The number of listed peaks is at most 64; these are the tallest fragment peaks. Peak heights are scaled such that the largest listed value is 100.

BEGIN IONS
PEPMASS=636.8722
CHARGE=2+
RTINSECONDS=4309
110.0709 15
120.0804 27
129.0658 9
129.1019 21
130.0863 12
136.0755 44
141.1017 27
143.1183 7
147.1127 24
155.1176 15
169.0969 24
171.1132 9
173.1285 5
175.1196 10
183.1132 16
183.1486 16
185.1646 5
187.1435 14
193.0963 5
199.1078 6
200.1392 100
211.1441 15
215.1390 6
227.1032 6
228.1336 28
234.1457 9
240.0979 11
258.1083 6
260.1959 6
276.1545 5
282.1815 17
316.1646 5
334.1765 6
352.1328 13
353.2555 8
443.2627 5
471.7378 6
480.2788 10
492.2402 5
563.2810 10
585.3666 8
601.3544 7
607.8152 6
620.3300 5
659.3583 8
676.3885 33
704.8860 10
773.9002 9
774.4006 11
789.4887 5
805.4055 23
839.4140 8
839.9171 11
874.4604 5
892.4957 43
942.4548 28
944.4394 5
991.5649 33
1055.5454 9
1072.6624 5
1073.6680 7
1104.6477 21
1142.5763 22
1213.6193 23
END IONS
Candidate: APLVCLPVFVSK
Posterior probability: 99%
Not ruled out: nothing close
Modified residues: none
Elemental formula: C61H101N13O14S
Theoretical neutral mass: 1271.7312 Da
Precursor mass error: -1.0 ppm
Intensity explained: 35%
Neutral mass: 1271.730 Da
Order taken from the database: L6-V8, F9-V10
Explained peaks:
mz,ion
892.4957,y8+
676.3885,b7-H2O+
991.5649,y9+
141.1017,a2+
120.0804,imm(F)
169.0969,b2+
147.1127,y1+
129.1019,y1-H2O+
1104.6477,y10+
282.1815,b3+
130.0863,y1-NH3+
480.2788,y4+
234.1457,y2+
601.3544,y11++
334.1765,internal FVS
789.4887,y7+
443.2627,internal PVFV
316.1646,internal FVS-H2O

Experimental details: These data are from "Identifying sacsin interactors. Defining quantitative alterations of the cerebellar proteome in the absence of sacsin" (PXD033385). Species listed for the study: Homo sapiens and Mus musculus. Recorded for this sample: strain: C57BL/6; material: cerebellum; genotype: wild type; extract: whole tissue lysate (8 M urea); method: Orbitrap Exploris 480. Protease used: trypsin. Peptides were fragmented with HCD.